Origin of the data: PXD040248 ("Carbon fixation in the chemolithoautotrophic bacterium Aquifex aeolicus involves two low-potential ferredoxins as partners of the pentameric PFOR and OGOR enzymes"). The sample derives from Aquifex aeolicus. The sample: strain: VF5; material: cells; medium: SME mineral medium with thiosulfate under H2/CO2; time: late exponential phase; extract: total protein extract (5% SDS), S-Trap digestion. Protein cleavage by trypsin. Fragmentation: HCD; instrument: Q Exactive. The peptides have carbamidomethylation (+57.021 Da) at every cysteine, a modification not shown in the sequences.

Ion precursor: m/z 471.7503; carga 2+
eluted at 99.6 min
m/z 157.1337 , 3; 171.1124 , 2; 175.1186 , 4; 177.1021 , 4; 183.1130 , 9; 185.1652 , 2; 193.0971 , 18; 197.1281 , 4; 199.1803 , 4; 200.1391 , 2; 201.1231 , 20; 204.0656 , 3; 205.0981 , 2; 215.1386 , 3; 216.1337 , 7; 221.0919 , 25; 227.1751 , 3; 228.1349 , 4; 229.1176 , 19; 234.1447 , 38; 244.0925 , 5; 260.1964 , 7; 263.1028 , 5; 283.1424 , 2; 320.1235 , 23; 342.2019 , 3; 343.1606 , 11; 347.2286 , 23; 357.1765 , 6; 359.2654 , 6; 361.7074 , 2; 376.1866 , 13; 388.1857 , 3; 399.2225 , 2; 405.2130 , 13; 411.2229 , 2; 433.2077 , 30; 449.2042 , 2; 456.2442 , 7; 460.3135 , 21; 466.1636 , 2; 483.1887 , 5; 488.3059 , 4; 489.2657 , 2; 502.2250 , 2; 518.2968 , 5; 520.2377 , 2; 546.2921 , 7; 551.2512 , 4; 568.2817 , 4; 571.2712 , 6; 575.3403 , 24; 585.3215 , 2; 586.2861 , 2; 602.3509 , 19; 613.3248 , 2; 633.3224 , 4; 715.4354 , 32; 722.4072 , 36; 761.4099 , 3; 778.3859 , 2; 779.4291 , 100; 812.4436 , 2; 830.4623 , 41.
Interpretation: YGFDLISK
P(correct): 0.99
PTMs: none; Formula: C45H67N9O13; Precursor mass error: +0.2 ppm; Bond coverage: 6 of 7; From protein: Membrane protein insertase YidC (yidC, O66561); Protein positions: 102-109; Organism: Aquifex aeolicus
Peaks accounted for: y2+ (234.1447), y3+ (347.2286), y4+ (460.3135), y5+ (575.3403), y6+ (722.4072), y6++ (361.7074), y7+ (779.4291), b2+ (221.0919), b4+ (483.1887), y2-H2O+ (216.1337), a2+ (193.0971), int GF-CO (177.1021), int IS-H2O (183.1130), int LI-CO (199.1803), int IS (201.1231), int GF (205.0981), int LI (227.1751), int FD (263.1028), int GFD (320.1235), int FDL (376.1866), int GFDL (433.2077)
Probable co-eluting peptide: LDINEVLK/2 at m/z 472.28, with b2+ (229.1176), y2+ (260.1964), b3+ (342.2019), y3+ (359.2654), b4+ (456.2442), y4+ (488.3059), y5+ (602.3509), y6+ (715.4354), y7+ (830.4623)